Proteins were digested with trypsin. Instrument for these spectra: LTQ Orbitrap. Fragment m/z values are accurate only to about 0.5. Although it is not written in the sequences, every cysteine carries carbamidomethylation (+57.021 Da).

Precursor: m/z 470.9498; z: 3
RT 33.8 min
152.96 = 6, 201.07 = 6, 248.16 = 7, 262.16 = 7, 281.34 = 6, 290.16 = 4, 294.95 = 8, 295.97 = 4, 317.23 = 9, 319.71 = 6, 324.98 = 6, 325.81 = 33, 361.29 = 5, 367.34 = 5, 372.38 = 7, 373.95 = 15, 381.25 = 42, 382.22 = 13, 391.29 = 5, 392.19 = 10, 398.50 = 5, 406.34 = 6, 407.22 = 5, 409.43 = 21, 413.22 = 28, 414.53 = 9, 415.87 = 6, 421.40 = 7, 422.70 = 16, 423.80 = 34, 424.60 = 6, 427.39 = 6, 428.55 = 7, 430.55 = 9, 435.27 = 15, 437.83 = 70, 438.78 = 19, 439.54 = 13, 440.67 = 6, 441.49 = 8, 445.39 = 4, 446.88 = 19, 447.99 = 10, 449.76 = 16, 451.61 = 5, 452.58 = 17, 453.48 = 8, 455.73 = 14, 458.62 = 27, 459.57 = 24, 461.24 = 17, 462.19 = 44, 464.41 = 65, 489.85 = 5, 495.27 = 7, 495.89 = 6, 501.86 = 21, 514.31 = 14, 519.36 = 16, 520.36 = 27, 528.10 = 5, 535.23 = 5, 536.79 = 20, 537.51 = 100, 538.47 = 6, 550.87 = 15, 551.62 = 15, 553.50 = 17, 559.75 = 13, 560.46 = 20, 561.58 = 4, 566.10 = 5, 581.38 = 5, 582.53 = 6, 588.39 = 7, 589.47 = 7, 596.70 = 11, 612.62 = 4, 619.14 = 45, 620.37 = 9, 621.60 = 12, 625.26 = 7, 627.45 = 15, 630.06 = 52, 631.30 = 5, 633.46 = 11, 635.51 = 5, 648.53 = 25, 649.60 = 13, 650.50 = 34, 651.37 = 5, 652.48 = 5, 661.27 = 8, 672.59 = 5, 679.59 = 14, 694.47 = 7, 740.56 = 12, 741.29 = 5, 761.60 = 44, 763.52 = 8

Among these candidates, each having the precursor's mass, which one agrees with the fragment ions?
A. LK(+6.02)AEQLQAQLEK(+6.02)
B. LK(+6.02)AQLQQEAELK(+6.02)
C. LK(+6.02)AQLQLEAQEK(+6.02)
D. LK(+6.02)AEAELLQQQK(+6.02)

D. Series b and y, matched ions: 10 for A, 8 for B, 8 for C and 22 for D.

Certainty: 99%
Matched peaks: {"281.34": "y2", "409.43": "y3", "537.51": "y4", "650.50": "y5", "325.81": "y5^2", "763.52": "y6", "446.88": "y7^2", "582.53": "y10^2", "648.53": "b6", "761.60": "b7", "381.25": "b7^2", "437.83": "b8^2", "501.86": "b9^2", "630.06": "b11^2", "633.46": "y5-NH3", "538.47": "y4 M+1", "651.37": "y5 M+1"}